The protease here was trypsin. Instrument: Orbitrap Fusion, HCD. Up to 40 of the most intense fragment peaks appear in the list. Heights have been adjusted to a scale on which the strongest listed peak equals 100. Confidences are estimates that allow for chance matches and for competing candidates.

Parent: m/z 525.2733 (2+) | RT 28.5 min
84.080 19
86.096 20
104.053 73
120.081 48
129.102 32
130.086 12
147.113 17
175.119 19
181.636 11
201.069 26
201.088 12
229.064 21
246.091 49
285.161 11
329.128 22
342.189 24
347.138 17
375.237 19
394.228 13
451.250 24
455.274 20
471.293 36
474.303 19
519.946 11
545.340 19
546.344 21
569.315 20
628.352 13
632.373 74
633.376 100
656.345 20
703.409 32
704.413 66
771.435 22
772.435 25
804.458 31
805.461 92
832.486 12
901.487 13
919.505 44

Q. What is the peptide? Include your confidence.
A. MNTASAVTVR (0.99)

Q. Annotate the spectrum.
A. 175.119 is y1 | 375.237 is y3 | 474.303 is y4 | 545.340 is y5 | 632.373 is y6 | 703.409 is y7 | 804.458 is y8 | 246.091 is b2 | 347.138 is b3 | 229.064 is b2-17 | 329.128 is b3-18 | 104.053 is imm M

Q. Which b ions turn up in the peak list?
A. b2 and b3.

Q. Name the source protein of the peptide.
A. Large ribosomal subunit protein eL43z (RPL37AB, Q9SRK6), residues 71 to 80 (other genes whose proteins hold it: 3).